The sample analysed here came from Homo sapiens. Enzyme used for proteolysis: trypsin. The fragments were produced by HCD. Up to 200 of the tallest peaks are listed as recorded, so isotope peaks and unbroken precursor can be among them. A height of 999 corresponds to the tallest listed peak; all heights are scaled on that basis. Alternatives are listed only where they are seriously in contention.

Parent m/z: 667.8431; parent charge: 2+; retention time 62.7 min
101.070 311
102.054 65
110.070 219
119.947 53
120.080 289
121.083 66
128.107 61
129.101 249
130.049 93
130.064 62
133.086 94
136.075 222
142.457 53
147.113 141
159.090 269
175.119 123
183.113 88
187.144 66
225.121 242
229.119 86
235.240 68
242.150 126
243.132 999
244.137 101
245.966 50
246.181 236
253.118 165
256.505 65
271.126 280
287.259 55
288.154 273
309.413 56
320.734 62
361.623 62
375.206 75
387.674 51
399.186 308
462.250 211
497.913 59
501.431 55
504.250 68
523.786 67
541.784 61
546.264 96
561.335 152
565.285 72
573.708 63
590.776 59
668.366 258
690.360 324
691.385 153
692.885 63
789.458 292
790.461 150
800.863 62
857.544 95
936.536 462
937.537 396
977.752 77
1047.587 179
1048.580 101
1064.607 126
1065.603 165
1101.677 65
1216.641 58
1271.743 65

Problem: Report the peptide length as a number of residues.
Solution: It contains 11 residues.

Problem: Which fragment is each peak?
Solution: 147.113 -> y1, 246.181 -> y2, 462.250 -> y4, 561.335 -> y5, 690.360 -> y6, 271.126 -> b2, 399.186 -> b3, 546.264 -> b4, 129.101 -> y1-H2O, 523.786 -> y9-H2O(2+), 253.118 -> b2-H2O, 130.049 -> a1, 243.132 -> a2, 101.070 -> Q immonium, 102.054 -> E immonium, 120.080 -> F immonium, 121.083 -> F immonium isotope, 244.137 -> a2 isotope

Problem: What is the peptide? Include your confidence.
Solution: (ac)-DLQFVEVTDVK (firm)

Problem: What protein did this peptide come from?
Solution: Fibronectin (FN1, P02751), residues 912 to 922.

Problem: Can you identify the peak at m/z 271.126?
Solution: Ion b2 is the peak at m/z 271.126: the first 2 residues (DL), charge 1+.

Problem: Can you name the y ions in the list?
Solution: y1, y2, y4, y5 and y6.

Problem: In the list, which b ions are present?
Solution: b2, b3 and b4.